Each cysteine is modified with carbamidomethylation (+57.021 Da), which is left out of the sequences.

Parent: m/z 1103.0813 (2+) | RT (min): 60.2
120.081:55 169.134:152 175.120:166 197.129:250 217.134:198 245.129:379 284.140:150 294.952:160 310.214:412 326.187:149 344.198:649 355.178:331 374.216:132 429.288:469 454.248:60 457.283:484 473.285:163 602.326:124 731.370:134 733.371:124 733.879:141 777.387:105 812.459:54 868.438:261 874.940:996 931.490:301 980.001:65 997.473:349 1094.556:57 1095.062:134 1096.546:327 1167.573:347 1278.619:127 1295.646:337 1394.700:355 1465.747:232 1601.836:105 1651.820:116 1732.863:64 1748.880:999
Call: FPVLPWAVQAVEHEEVAQR [0.99]
Mods: none; Bond coverage: 16 of 18; Measured neutral mass: 2204.148 Da
What each peak is: 175.120: y1 +R, 374.216: y3 +AQ, 473.285: y4 +V, 602.326: y5 +E, 731.370: y6 +E, 868.438: y7 +H, 997.473: y8 +E, 1096.546: y9 +V, 1167.573: y10 +A, 1295.646: y11 +Q, 1394.700: y12 +V, 1465.747: y13 +A, 733.371: y13 2+, 1651.820: y14 +W, 1748.880: y15 +P, 874.940: y15 2+, 931.490: y16 2+ +L, 245.129: b2 +FP, 344.198: b3 +V, 457.283: b4 +L, 1732.863: b15, 1278.619: y11-NH3, 326.187: b3-H2O, 217.134: a2, 429.288: a4, 1094.556: parent-NH3 2+, 169.134: PV-CO internal, 197.129: PV internal, 284.140: PW internal, 310.214: PVL internal, 355.178: PWA internal, 454.248: PWAV internal, 120.081: immonium F, 733.879: y13 2+ M+1, 1095.062: parent-NH3 2+ M+1

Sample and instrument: Source species: Homo sapiens. Frag. method: HCD.